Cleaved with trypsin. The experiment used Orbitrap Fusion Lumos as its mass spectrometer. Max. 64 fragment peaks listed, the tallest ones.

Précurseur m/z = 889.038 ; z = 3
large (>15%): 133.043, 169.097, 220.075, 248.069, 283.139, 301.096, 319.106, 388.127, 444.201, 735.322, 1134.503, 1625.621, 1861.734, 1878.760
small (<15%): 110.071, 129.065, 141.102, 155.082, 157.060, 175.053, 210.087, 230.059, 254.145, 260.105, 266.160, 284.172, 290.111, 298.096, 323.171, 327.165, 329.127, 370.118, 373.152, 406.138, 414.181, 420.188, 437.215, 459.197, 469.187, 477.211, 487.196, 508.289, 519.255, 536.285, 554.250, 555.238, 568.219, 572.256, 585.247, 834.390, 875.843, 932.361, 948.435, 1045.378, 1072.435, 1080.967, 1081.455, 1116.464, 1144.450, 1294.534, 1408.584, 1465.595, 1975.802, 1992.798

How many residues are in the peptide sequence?
Residues: 24.

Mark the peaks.
284.172 y2+, 444.201 y3+, 572.256 y4+, 735.322 y5+, 834.390 y6+, 948.435 y7+, 1134.503 y9+, 1294.534 y10+, 1408.584 y11+, 1465.595 y12+, 1625.621 y13+, 1878.760 y16+, 1992.798 y17+, 248.069 b2+, 319.106 b3+, 406.138 b4+, 266.160 y2-H2O+, 554.250 y4-H2O+, 555.238 y4-NH3+, 1861.734 y16-NH3+, 1975.802 y17-NH3+, 1072.435 y19-NH3++, 230.059 b2-H2O+, 301.096 b3-H2O+, 388.127 b4-H2O+, 487.196 b5-H2O+, 133.043 a1+, 220.075 a2+, 141.102 PA-CO internal, 155.082 PG internal, 169.097 PA internal, 260.105 VC[Carbamidomethyl] internal, 283.139 PAN internal, 298.096 C[Carbamidomethyl]H internal, 414.181 PGVC[Carbamidomethyl] internal, 437.215 PANPG internal, 536.285 PANPGV internal, 585.247 PGVC[Carbamidomethyl]GN internal, 110.071 immonium H

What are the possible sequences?
C[Carbamidomethyl]SASVPANPGVC[Carbamidomethyl]GNC[Carbamidomethyl]GENVYQC[Carbamidomethyl]HK
Confidence: 99%

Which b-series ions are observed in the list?
b2, b3 and b4.